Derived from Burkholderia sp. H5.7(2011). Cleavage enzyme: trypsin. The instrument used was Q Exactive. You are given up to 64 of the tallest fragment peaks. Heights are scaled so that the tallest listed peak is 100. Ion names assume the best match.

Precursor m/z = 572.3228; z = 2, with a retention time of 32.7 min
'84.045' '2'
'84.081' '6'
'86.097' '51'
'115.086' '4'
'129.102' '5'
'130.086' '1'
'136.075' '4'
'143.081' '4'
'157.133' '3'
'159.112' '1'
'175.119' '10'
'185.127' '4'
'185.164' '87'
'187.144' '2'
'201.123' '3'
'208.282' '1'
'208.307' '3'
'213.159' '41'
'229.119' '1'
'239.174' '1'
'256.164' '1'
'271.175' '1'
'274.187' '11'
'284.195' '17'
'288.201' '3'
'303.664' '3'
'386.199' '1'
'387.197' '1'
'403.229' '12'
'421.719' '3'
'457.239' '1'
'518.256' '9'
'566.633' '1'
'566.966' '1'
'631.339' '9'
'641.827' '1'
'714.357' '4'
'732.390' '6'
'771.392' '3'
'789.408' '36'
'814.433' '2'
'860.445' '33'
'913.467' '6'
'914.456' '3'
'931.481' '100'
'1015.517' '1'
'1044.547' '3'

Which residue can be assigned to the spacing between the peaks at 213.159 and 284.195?
The observed gap, 71.036, agrees with the residue mass of alanine (A), 71.037.

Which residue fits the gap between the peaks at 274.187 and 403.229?
For a gap of 129.042, the match is glutamate (E), with residue mass 129.043.

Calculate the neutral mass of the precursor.
The value is 1142.631 Da, the product of (m/z − 1.00728) and 2.

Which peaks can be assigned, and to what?
175.12: y1 +R, 274.19: y2 +V, 403.23: y3 +E, 518.26: y4 +D, 631.34: y5 +L, 860.45: y8 +TGA, 931.48: y9 +A, 213.16: b2 +VI, 284.20: b3 +A, 386.20: y3-NH3, 421.72: y8-H2O^2, 913.47: y9-H2O, 914.46: y9-NH3, 457.24: y9-H2O^2, 185.16: a2, 157.13: int IA-CO, 185.13: int IA, 201.12: int LD-CO, 229.12: int LD, 84.05: Imm-E-H2O, 86.10: Imm-L/I

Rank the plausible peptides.
VIATGALDEVR [confident]

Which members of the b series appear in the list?
b2 and b3.